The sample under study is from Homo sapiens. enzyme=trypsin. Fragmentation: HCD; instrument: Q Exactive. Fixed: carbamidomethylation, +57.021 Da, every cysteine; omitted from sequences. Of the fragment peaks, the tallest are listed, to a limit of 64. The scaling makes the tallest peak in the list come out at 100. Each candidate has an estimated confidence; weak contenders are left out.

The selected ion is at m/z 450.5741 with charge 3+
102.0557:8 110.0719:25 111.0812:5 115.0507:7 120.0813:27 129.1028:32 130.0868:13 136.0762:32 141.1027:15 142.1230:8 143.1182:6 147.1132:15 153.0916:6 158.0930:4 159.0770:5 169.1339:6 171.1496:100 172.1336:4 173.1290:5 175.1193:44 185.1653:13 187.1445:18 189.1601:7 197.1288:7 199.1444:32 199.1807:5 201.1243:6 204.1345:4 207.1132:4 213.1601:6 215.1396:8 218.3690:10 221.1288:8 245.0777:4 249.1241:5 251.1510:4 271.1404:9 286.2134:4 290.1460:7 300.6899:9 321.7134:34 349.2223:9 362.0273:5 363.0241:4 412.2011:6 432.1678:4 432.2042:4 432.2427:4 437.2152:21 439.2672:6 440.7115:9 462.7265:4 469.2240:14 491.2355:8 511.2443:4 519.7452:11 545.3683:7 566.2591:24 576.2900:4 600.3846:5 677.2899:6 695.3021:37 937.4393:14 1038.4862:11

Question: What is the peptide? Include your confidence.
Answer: VVLTK[GG]EEFDR
Reliability: 0.99
Also possible: -

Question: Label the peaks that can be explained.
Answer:
* 102.0557 = imm E
* 120.0813 = imm F
* 158.0930 = y1-NH3
* 171.1496 = a2
* 175.1193 = y1
* 185.1653 = internal VL-CO
* 187.1445 = internal LT-CO
* 197.1288 = internal LT-H2O
* 199.1444 = b2
* 213.1601 = internal VL
* 215.1396 = internal LT
* 290.1460 = y2
* 437.2152 = y3
* 469.2240 = y6 2+
* 519.7452 = y7 2+
* 566.2591 = y4
* 576.2900 = y8 2+
* 677.2899 = y5-H2O
* 695.3021 = y5
* 937.4393 = y6
* 1038.4862 = y7

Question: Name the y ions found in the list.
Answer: y1, y2, y3, y4, y5, y6, y7 and y8.